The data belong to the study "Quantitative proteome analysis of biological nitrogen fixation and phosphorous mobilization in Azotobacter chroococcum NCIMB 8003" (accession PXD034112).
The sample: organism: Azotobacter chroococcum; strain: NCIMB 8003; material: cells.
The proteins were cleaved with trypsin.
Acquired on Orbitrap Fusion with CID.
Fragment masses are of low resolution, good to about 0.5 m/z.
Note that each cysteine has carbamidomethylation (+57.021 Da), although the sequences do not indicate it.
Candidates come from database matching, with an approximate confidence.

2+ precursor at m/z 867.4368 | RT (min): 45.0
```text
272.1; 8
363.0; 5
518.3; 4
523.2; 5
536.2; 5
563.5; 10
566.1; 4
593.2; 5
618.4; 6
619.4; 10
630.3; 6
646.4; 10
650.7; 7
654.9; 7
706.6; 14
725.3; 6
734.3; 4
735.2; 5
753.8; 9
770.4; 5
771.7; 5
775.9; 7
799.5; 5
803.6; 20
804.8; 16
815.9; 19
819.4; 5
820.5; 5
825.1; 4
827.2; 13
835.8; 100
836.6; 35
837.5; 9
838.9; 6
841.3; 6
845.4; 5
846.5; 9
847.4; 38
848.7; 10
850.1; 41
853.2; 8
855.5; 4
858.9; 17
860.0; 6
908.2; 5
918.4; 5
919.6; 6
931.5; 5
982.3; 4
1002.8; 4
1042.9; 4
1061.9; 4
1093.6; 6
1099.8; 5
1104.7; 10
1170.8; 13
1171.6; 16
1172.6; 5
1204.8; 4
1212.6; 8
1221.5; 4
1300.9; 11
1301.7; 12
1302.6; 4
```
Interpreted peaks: {"y2": 272.1, "y5": 618.4, "y7": 803.6, "y9": 1104.7, "y11": 1300.9, "b6": 630.3, "b8": 931.5, "b7-NH3": 799.5, "b11-NH3": 1170.8, "p-H2O^2": 858.9}
Possible identities:
* ASM[+15.9949]QPVWDGKAFQPR (0.90)
Mods: oxidation on M3 | Elemental formula: C77H116N22O22S | Share of listed intensity explained: 15% | Backbone bonds with an ion: 5 of 14 | Measured neutral mass: 1732.859 Da